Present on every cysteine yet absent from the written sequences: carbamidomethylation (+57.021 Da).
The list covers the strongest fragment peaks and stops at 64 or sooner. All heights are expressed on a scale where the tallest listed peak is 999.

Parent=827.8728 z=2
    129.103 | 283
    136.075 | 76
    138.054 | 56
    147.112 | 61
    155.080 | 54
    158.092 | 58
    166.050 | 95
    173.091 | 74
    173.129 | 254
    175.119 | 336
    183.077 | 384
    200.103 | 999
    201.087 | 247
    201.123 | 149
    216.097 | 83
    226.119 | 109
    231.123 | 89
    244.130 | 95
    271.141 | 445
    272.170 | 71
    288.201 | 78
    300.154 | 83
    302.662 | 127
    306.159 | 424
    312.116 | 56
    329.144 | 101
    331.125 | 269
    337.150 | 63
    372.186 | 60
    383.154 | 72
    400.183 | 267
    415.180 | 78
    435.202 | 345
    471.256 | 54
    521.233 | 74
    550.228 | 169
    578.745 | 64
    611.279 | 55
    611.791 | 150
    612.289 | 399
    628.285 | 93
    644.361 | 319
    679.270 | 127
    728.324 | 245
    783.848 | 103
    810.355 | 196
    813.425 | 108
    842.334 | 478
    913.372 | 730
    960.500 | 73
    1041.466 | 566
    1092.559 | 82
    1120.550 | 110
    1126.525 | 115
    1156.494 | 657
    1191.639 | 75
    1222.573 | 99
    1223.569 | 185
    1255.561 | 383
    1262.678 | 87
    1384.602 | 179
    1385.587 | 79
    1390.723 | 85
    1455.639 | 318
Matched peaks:
y1 +R 175.119
y2 +M 306.159
y3 +E 435.202
y4 +D 550.228
y5 +E 679.270
y6 +Y 842.334
y7 +A 913.372
y8 +K 1041.466
y8++ 521.233
y9 +D 1156.494
y9++ 578.745
y10 +V 1255.561
y10++ 628.285
y11 +E 1384.602
y12 +A 1455.639
y12++ 728.324
b2 +AQ 200.103
b3 +A 271.141
b4 +E 400.183
y1-NH3 158.092
y13-NH3++ 783.848
b2-NH3 183.077
b4-NH3 383.154
a4 372.186
int. AE-CO 173.091
int. AE 201.087
int. DK 244.130
int. AEV 300.154
int. QAE 329.144
int. AEVD 415.180
immonium Y 136.075
Assignment: AQAEVDKAYEDEMR
Match probability: 0.99
Modifications: none; Monoisotopic mass: 1653.7305 Da; Error: +0.4 ppm; Bonds covered: 12 of 13; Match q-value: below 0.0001; Species: Echinococcus multilocularis; Precursor neutral mass: 1653.731 Da

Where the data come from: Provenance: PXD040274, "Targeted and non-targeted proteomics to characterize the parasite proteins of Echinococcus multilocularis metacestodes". Sample: Echinococcus multilocularis. Sample conditions: material: metacestode vesicle tissue; method: nanoLC C18, Q Exactive, data-dependent label-free. Proteins were subjected to digestion with trypsin. Fragment ions were generated by HCD.